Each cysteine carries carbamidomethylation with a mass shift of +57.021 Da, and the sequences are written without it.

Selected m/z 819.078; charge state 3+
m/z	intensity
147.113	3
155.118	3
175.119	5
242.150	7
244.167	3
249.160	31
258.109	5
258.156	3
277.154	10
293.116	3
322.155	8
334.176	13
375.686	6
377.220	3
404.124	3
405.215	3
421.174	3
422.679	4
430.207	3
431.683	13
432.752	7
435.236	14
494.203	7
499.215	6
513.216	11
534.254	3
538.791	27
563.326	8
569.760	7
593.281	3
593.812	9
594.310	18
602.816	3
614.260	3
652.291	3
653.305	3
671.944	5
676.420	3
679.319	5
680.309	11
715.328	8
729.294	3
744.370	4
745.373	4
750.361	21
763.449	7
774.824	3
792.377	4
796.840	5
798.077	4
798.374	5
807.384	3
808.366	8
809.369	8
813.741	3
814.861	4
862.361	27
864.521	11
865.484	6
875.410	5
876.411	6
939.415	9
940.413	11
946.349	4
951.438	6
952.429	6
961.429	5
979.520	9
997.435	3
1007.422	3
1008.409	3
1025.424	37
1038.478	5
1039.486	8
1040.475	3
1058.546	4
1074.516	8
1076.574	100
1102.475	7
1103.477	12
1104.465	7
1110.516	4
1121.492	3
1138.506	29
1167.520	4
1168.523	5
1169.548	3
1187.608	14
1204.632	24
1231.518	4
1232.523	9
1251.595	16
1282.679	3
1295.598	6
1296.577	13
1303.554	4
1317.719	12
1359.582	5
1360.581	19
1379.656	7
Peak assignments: 1076.574 y9 | 1025.424 b9 | 249.160 internal YL-CO | 1138.506 b10 | 538.791 y9 2+ | 862.361 b8 | 1204.632 y10 | 594.310 y10-NH3 2+ | 1251.595 b11 | 435.236 y3 | 1187.608 y10-NH3 | 431.683 b8 2+ | 1317.719 y11 | 513.216 b9 2+ | 277.154 internal YL | 593.812 y10-H2O 2+ | 979.520 y8 | 715.328 b7 | 563.326 y4 | 1074.516 b10-CH4SO | 432.752 y7 2+ | 242.150 internal IQ | 569.760 b10 2+ | 1379.656 b12 | 763.449 y6 | 175.119 y1 | 961.429 b9-CH4SO | 1110.516 a10 | 422.679 b8-H2O 2+ | 1007.422 b9-H2O | 997.435 a9 | 155.118 b1 | 1008.409 b9-NH3 | 602.816 y10 2+ | 676.420 y5 | 1121.492 b10-NH3
ID: [Delta:H(2)C(2)]-KGGETSEM[Oxidation]YLIQPDTSIKPYR
Confidence: 65%
Alternative assignments: anything else (35%)

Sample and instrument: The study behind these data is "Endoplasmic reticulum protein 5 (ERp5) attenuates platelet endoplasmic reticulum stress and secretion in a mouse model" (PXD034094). Sample: Mus musculus. The sample: genotype: wild type; material: platelet releasate; treatment: thrombin 0.5 U/ml; time: 5 min; sex: male. Digestion protease: trypsin. Instrument used: Q Exactive HF. Fragmentation used: HCD.